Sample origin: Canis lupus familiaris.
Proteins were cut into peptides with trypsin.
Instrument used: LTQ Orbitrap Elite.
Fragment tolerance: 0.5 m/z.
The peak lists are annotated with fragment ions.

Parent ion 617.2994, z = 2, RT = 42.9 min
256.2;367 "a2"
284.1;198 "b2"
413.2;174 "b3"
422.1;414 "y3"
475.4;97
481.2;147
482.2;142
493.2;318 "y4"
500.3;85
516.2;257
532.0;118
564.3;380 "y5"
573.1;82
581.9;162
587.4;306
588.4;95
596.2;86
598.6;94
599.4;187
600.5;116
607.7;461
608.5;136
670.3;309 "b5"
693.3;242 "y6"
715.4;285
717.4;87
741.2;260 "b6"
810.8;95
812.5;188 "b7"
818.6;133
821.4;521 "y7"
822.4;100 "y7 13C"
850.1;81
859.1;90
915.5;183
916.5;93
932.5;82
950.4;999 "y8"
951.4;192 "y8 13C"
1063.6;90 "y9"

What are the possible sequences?
[Carbamidomethyl]-LLEQEAASC[Carbamidomethyl]R, fairly high

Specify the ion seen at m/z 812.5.
Assignment for m/z 812.5: b7, i.e. the first 7 residues (LLEQEAA), charge 1+.

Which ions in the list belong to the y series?
y3, y4, y5, y6, y7, y8 and y9.